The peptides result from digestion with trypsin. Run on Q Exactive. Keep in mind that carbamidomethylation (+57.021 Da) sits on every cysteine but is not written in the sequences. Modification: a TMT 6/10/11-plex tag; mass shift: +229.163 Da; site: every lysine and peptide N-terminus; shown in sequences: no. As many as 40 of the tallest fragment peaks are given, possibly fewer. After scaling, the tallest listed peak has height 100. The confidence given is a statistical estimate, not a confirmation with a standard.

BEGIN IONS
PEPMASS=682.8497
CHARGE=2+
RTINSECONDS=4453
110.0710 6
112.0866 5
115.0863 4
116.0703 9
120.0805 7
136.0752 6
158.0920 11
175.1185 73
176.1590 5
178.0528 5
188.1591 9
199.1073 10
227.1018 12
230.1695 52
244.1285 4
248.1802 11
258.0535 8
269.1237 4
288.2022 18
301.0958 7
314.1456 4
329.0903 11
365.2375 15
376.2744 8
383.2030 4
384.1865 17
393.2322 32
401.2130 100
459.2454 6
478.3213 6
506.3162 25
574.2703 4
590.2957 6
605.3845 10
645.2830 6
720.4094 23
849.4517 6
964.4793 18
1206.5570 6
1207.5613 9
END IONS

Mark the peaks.
175.1185,y1
401.2130,y3
645.2830,y5
393.2322,b1
506.3162,b2
605.3845,b3
720.4094,b4
849.4517,b5
964.4793,b6
158.0920,y1-NH3
383.2030,y3-H2O
384.1865,y3-NH3
365.2375,a1
478.3213,a2
199.1073,int(PE-CO)
227.1018,int(PE)
112.0866,Imm-R-NH3
136.0752,Imm-Y
230.1695,intact tag

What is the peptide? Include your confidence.
YLVDEDPER - secure

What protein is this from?
Carbohydrate sulfotransferase 14 (CHST14, Q8NCH0), residues 266 to 274.

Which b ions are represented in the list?
b1, b2, b3, b4, b5 and b6.

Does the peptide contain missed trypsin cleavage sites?
No, none.